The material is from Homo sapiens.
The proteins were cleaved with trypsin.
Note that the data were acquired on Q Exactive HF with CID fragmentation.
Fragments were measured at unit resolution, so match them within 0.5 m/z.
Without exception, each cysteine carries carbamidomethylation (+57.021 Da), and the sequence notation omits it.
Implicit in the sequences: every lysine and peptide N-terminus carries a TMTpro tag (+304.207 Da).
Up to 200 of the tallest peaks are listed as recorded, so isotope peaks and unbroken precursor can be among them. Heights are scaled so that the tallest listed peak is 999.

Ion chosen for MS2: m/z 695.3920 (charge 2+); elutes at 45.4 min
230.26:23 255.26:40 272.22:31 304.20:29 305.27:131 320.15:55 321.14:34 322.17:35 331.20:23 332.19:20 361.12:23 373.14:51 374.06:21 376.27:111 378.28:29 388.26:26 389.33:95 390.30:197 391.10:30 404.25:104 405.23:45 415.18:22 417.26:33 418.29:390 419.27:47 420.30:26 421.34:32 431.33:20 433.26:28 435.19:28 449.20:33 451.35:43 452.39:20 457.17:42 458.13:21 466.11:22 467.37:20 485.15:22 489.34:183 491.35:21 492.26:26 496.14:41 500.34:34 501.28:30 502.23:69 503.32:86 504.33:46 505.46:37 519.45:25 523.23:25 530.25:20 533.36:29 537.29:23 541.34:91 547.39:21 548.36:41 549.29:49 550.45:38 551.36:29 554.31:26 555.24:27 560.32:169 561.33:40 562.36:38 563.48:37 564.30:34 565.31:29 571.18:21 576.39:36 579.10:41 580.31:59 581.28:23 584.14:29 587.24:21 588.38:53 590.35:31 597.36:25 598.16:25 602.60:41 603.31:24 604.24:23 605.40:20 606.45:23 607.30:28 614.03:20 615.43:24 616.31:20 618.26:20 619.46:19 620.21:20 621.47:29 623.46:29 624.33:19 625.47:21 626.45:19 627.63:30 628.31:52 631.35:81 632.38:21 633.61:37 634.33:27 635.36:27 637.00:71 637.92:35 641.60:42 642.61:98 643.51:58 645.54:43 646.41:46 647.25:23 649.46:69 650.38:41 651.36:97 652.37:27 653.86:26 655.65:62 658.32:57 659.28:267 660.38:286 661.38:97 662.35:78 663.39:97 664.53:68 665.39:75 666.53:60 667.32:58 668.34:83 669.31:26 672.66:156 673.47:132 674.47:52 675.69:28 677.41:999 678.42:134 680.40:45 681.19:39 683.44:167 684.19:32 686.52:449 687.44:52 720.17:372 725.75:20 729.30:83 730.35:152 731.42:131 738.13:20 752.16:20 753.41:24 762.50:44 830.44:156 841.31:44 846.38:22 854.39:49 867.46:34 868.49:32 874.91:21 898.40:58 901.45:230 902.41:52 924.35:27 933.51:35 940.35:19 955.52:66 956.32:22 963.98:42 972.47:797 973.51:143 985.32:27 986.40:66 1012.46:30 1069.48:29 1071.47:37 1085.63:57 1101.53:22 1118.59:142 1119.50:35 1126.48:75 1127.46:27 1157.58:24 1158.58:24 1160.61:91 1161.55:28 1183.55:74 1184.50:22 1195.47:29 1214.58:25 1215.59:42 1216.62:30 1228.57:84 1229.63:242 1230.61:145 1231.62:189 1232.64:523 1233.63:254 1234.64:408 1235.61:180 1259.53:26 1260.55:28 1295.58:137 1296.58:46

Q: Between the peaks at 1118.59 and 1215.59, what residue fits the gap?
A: Measured gap 97.00 versus residue mass 97.05: a match to proline (P).

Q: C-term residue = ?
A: R (arginine).

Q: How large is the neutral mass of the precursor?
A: Subtract 1.00728 from the m/z and multiply the result by 2: 1388.769 Da.

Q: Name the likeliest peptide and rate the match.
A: IAATTGNGQPR
Estimated confidence: 0.99

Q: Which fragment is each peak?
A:
972.47: y10+
686.52: precursor-H2O++
418.29: b1+
901.45: y9+
390.30: a1+
489.34: b2+
560.32: b3+
830.44: y8+
1118.59: b9+
661.38: b4+
729.30: y7+
628.31: y6+
902.41: y9+ iso1
419.27: b1+ iso1
762.50: b5+
457.17: y4+
1215.59: b10+
561.33: b3+ iso1
933.51: b7+
1119.50: b9+ iso1
272.22: y2+
1216.62: b10+ iso1
1101.53: b9-NH3+

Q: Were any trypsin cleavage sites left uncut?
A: There are none.

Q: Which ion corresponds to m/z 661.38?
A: The ion at m/z 661.38 is b4+, corresponding to the first 4 residues (IAAT), charge 1+.

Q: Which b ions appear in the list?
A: b1, b2, b3, b4, b5, b7, b9 and b10.